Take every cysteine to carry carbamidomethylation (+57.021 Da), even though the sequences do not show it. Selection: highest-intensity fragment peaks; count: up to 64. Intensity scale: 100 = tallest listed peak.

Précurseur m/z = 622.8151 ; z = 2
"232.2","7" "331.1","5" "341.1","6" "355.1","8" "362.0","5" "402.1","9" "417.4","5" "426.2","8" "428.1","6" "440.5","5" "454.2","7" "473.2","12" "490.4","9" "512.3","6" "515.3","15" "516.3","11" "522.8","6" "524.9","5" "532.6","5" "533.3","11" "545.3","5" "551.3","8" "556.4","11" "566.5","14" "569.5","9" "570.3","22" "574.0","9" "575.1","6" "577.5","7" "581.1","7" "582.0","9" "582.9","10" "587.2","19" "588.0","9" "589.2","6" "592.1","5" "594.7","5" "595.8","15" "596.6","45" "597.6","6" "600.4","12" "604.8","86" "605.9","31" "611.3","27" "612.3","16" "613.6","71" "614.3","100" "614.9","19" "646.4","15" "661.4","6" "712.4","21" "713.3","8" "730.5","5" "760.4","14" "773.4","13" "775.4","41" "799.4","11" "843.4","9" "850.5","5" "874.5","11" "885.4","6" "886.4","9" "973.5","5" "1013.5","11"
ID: (ac)-AASSSSPAAAAVGR
Est. probability: 99%
Not ruled out: none
Formula: C50H85N17O20
Calculated monoisotopic mass: 1243.6157 Da
Mass error: -0.0 ppm
Bonds covered: 8 of 13
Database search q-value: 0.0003
Precursor neutral mass: 1243.616 Da
Stretches of unproven order: A2-S3, P7-A9, A11-V12, G13-R14
Fragment assignments:
232.2,y2
341.1,b4-H2O
428.1,b5-H2O
473.2,y5
515.3,b6-H2O
533.3,b6
566.5,y13++
613.6,parent-H2O++
712.4,y8
713.3,y8 M+1
799.4,y9
843.4,b10
886.4,y10
973.5,y11
1013.5,b12

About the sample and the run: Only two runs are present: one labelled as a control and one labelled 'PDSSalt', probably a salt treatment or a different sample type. The enzyme used for digestion was trypsin. Fragmentation by CID. The fragment scans are low resolution (about ±0.5 m/z).